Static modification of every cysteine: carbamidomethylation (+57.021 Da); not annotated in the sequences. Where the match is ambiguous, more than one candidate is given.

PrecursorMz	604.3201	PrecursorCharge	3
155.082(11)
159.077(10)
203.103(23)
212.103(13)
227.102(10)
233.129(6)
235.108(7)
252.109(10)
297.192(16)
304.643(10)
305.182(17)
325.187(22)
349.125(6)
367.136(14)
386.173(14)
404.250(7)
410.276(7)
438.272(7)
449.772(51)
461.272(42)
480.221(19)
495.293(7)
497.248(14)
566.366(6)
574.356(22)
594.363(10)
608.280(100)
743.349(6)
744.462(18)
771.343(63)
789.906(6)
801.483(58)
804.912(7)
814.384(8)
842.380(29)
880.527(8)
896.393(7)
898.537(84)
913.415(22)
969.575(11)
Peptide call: HNDLQYAAPGGLIGVGTK
Estimated probability: 0.99
Other candidates: none close
Elemental formula: C80H127N23O25; Calculated monoisotopic mass: 1809.9373 Da; Share of listed intensity explained: 87%; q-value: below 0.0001; Observed mass: 1809.938 Da; Stretches of unproven order: H1-N2, G11-L12, G16-K18
Peak labels:
155.082(11) = PG internal
159.077(10) = GT internal
203.103(23) = none
212.103(13) = PGG internal
227.102(10) = none
233.129(6) = none
235.108(7) = YA internal
252.109(10) = b2
297.192(16) = none
304.643(10) = b5(2+)
305.182(17) = y3
325.187(22) = PGGL internal
349.125(6) = b3-H2O
367.136(14) = b3
386.173(14) = b6(2+)
404.250(7) = y4
410.276(7) = none
438.272(7) = PGGLI internal
449.772(51) = y10(2+)
461.272(42) = y5
480.221(19) = b4
495.293(7) = PGGLIG internal
497.248(14) = none
566.366(6) = none
574.356(22) = y6
594.363(10) = none
608.280(100) = b5
743.349(6) = a6
744.462(18) = y8
771.343(63) = b6
789.906(6) = none
801.483(58) = y9
804.912(7) = none
814.384(8) = a7
842.380(29) = b7
880.527(8) = y10-H2O
896.393(7) = b8-NH3
898.537(84) = y10
913.415(22) = b8
969.575(11) = y11

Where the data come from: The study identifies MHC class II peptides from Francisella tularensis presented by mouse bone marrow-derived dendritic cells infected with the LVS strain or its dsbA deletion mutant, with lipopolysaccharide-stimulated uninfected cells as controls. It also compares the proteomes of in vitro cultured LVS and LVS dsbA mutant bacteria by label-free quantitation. The peptides were measured without protease digestion. The mass spectrometer used for acquisition was Q Exactive.